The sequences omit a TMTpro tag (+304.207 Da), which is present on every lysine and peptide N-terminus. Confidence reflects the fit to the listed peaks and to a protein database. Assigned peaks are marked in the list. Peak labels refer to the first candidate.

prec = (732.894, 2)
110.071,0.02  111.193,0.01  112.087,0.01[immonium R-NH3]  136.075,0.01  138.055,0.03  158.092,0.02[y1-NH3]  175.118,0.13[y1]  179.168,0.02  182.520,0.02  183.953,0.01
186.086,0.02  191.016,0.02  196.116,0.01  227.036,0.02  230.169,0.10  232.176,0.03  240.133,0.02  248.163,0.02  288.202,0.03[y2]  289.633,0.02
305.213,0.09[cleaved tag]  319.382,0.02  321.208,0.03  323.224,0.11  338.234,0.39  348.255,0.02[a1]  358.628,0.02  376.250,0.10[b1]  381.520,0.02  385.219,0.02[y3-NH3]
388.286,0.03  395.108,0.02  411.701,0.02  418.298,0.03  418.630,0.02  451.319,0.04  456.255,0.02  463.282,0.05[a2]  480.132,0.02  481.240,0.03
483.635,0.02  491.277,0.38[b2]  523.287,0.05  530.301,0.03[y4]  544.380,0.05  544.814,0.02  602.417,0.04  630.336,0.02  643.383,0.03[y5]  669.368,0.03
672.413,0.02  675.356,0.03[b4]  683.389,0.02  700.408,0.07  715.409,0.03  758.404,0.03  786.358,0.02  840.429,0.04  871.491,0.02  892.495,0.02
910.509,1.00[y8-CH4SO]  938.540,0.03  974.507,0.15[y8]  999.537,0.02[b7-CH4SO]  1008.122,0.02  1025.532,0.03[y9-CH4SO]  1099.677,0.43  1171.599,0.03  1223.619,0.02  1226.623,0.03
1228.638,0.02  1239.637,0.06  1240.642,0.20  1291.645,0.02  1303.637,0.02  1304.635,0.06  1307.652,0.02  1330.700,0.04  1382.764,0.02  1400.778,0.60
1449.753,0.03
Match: ADPSM(+15.99)LQNLR
Confidence in the match: 99%
PTMs: oxidation on M5
Formula: C55[13C]7H106N16[15N]2O20S
Explained intensity: 39%
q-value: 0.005
Protein's organism: Mus musculus

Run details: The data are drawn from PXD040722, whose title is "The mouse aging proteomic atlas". The sample was obtained from Mus musculus. Conditions of this sample: strain: C57BL/6J; genotype: wild type; mixed in run: ages 6, 15, 24 and 30 months. Peptides were generated by digestion with trypsin. Note that the instrument was Orbitrap Fusion Lumos.